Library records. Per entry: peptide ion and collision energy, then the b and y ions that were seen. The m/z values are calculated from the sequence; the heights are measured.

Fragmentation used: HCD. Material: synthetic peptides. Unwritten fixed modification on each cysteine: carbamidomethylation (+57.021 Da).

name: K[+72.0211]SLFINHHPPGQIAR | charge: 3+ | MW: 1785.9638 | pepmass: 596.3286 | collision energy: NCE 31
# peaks
175.119 (70) <y1>,
201.123 (59) <b3++>,
288.155 (25) <b2>,
321.190 (8) <y6++>,
331.200 (6) <b5++>,
369.716 (25) <y7++>,
388.221 (23) <b6++>,
401.239 (22) <b3>,
506.775 (4) <y9++>,
544.320 (11) <y5>,
620.339 (16) <y11++>,
641.373 (24) <y6>,
661.392 (5) <b5>,
693.873 (14) <y12++>,
738.426 (100) <y7>,
750.415 (44) <y13++>,
771.415 (54) <b13++>,
775.435 (50) <b6>,
793.931 (14) <y14++>,
875.485 (43) <y8>,
912.494 (13) <b7>,
1049.553 (4) <b8>,
1126.586 (6) <y10>
END

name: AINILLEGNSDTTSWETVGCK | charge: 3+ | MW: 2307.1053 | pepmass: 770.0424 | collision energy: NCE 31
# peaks
147.113 (41) <y1>,
185.128 (31) <b2>,
299.171 (100) <b3>,
307.143 (16) <y2>,
347.165 (5) <y6++>,
364.165 (54) <y3>,
412.255 (51) <b4>,
440.205 (6) <y7++>,
463.233 (30) <y4>,
525.340 (39) <b5>,
564.281 (61) <y5>,
638.424 (6) <b6>,
693.324 (35) <y6>,
767.466 (11) <b7>,
879.403 (39) <y7>,
966.435 (35) <y8>,
1067.483 (32) <y9>,
1140.589 (1) <b11>,
1168.530 (15) <y10>,
1283.557 (1) <y11>,
1370.589 (4) <y12>,
1484.632 (3) <y13>,
1896.864 (2) <y17>
END

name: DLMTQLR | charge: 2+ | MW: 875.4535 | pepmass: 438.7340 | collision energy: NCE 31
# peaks
175.119 (14) <y1>,
229.118 (32) <b2>,
259.158 (2) <y4++>,
288.203 (7) <y2>,
324.679 (3) <y5++>,
360.159 (2) <b3>,
381.221 (1) <y6++>,
416.262 (13) <y3>,
461.206 (1) <b4>,
517.309 (69) <y4>,
589.265 (1) <b5>,
648.350 (100) <y5>,
702.349 (1) <b6>,
761.434 (1) <y6>
END

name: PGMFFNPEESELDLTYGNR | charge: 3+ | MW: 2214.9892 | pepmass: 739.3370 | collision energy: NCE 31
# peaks
155.081 (6) <b2>,
175.119 (43) <y1>,
286.122 (14) <b3>,
346.183 (21) <y3>,
433.190 (16) <b4>,
509.247 (55) <y4>,
580.259 (36) <b5>,
610.294 (35) <y5>,
694.302 (33) <b6>,
723.378 (55) <y6>,
791.354 (5) <b7>,
838.405 (100) <y7>,
920.397 (5) <b8>,
951.489 (33) <y8>,
1049.440 (29) <b9>,
1080.532 (3) <y9>,
1167.564 (13) <y10>,
1265.514 (7) <b11>
END

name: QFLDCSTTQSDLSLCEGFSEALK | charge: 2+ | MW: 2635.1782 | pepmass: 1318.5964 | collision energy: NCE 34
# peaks
147.113 (32) <y1>,
260.197 (25) <y2>,
276.134 (61) <b2>,
331.234 (37) <y3>,
389.218 (31) <b3>,
460.277 (25) <y4>,
504.245 (39) <b4>,
547.309 (58) <y5>,
751.398 (97) <y7>,
880.441 (41) <y8>,
1040.472 (100) <y9>,
1153.556 (58) <y10>,
1240.588 (83) <y11>,
1353.672 (40) <y12>,
1468.699 (29) <y13>,
1555.731 (50) <y14>,
1784.837 (19) <y16>
END

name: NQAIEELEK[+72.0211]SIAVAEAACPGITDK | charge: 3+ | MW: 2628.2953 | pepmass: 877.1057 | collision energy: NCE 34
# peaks
147.113 (70) <y1>,
243.109 (60) <b2>,
262.140 (17) <y2>,
314.146 (32) <b3>,
363.187 (32) <y3>,
427.230 (17) <b4>,
533.293 (34) <y5>,
630.346 (100) <y6>,
798.399 (22) <b7>,
927.442 (29) <b8>,
1214.590 (17) <b10>,
1242.102 (18) <b23++>
END

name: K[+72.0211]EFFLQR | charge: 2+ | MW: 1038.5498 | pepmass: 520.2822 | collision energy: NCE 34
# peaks
175.119 (16) <y1>,
303.178 (12) <y2>,
330.166 (21) <b2>,
416.262 (16) <y3>,
477.234 (13) <b3>,
563.330 (30) <y4>,
624.303 (1) <b4>,
710.398 (100) <y5>,
839.441 (50) <y6>
END

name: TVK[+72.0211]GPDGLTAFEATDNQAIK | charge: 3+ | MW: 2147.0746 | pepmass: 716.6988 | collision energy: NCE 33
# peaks
147.113 (43) <y1>,
201.123 (20) <b2>,
260.197 (14) <y2>,
331.234 (15) <y3>,
364.185 (3) <b7++>,
395.209 (4) <y7++>,
401.239 (25) <b3>,
458.261 (6) <b4>,
459.293 (8) <y4>,
471.251 (18) <b9++>,
495.249 (5) <y9++>,
555.314 (4) <b5>,
573.336 (32) <y5>,
670.341 (7) <b6>,
688.362 (44) <y6>,
727.362 (29) <b7>,
789.410 (64) <y7>,
840.446 (18) <b8>,
845.402 (3) <b16++>,
860.447 (100) <y8>,
941.494 (10) <b9>,
989.490 (66) <y9>,
1001.492 (13) <b19++>,
1012.531 (20) <b10>,
1136.558 (46) <y10>,
1207.595 (12) <y11>,
1308.643 (6) <y12>
END

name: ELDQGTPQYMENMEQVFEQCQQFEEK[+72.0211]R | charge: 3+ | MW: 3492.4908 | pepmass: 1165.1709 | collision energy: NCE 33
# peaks
175.119 (92) <y1>,
375.235 (79) <y2>,
504.278 (94) <y3>,
633.320 (76) <y4>,
644.289 (54) <b6>,
780.389 (100) <y5>,
908.447 (62) <y6>,
1036.506 (82) <y7>
END

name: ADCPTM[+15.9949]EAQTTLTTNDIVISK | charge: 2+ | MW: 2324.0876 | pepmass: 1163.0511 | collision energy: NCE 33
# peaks
147.113 (51) <y1>,
187.071 (11) <b2>,
234.145 (93) <y2>,
347.229 (100) <y3>,
446.297 (92) <y4>,
559.381 (32) <y5>,
674.408 (17) <y6>,
692.238 (29) <b6>,
788.451 (30) <y7>,
889.499 (41) <y8>,
941.477 (15) <y17++>,
990.547 (88) <y9>,
1103.631 (41) <y10>,
1204.678 (40) <y11>,
1305.726 (78) <y12>,
1433.785 (50) <y13>,
1504.822 (40) <y14>,
1633.864 (18) <y15>
END

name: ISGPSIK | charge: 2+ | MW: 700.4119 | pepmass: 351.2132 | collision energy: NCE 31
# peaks
147.113 (6) <y1>,
201.123 (18) <b2>,
222.644 (1) <y4++>,
251.155 (2) <y5++>,
258.145 (1) <b3>,
260.197 (6) <y2>,
294.671 (1) <y6++>,
347.229 (2) <y3>,
355.198 (2) <b4>,
442.230 (4) <b5>,
444.282 (8) <y4>,
501.303 (45) <y5>,
555.314 (1) <b6>,
588.335 (100) <y6>
END

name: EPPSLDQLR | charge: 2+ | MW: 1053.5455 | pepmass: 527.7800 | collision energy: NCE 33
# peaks
175.119 (15) <y1>,
227.103 (4) <b2>,
288.203 (7) <y2>,
414.732 (27) <y7++>,
416.262 (19) <y3>,
463.259 (13) <y8++>,
531.289 (35) <y4>,
644.373 (21) <y5>,
731.405 (43) <y6>,
828.457 (100) <y7>
END

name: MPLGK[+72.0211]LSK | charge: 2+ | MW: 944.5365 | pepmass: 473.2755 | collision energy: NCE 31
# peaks
147.113 (11) <y1>,
229.101 (8) <b2>,
234.145 (8) <y2>,
302.687 (1) <y5++>,
342.185 (10) <b3>,
347.229 (6) <y3>,
359.229 (3) <y6++>,
407.755 (100) <y7++>,
547.345 (3) <y4>,
599.322 (2) <b5>,
604.366 (38) <y5>,
712.406 (1) <b6>,
717.451 (41) <y6>,
799.438 (1) <b7>,
814.503 (62) <y7>
END

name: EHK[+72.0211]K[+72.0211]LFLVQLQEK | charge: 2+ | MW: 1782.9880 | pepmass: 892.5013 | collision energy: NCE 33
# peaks
147.113 (28) <y1>,
267.109 (100) <b2>,
276.155 (18) <y2>,
404.214 (23) <y3>,
429.258 (4) <y7++>,
464.250 (7) <b6++>,
467.225 (69) <b3>,
517.298 (42) <y4>,
520.792 (8) <b7++>,
645.357 (56) <y5>,
667.341 (27) <b4>,
744.425 (34) <y6>,
780.425 (24) <b5>,
827.980 (7) <y12++>,
857.509 (25) <y7>,
927.493 (36) <b6>,
1004.578 (47) <y8>,
1040.578 (27) <b7>,
1117.662 (43) <y9>,
1139.646 (23) <b8>,
1267.704 (52) <b9>,
1317.778 (35) <y10>,
1517.894 (26) <y11>
END